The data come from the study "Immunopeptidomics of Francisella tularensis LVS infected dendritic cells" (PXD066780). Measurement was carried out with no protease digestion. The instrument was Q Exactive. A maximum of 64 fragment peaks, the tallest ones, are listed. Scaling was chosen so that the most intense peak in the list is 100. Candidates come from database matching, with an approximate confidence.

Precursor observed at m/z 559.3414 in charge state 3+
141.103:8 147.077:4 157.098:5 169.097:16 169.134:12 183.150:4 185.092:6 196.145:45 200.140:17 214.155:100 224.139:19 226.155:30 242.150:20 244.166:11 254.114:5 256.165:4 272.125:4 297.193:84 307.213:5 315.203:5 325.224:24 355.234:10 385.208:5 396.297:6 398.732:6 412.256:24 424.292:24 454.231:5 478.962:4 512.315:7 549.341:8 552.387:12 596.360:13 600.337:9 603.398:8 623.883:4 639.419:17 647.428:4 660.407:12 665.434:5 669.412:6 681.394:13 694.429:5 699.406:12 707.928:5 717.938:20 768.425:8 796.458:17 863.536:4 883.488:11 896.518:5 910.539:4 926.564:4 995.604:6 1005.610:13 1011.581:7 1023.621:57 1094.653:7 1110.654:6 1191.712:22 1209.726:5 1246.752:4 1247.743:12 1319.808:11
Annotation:
a2: 214.155
y3-H2O: 297.193
y2-H2O: 226.155
internal-PKV: 325.224
y4: 412.256
internal-PKVV: 424.292
y12-H2O: 1191.712
b2: 242.150
y14++: 717.938
b2-H2O: 224.139
y8: 796.458
internal-AK: 200.140
internal-PKVVKS: 639.419
internal-PA: 169.097
y7-H2O: 681.394
y12-H2O++: 596.360
y7: 699.406
b12-NH3: 1247.743
internal-PKVVK: 552.387
y13-H2O++: 660.407
y9: 883.488
y2: 244.166
y13-H2O: 1319.808
b5-NH3: 549.341
internal-PA-CO: 141.103
y10: 1011.581
y13++: 669.412
internal-SP: 185.092
y8++: 398.732
y11: 1110.654
internal-SPS-H2O: 254.114
internal-PSSL: 385.208
b6: 665.434
y12: 1209.726
y3: 315.203
internal-SP-CO: 157.098
b14-H2O++: 707.928
b12-H2O: 1246.752
b6-H2O: 647.428
b8-NH3: 863.536
internal-SPS: 272.125
b12-H2O++: 623.883
y14+++: 478.962
First choice: QIPKVVKSPSSLPAKP (prob. 99%)
Elemental formula: C77H134N20O21
Explained intensity: 74%
Protein match: SLAM family member 7 (Slamf7, Q8BHK6)
Position in protein: 306-321
Species: Mus musculus
Neutral mass: 1675.002 Da
Order not shown by the fragments: Q1-I2, S10-L12, K15-P16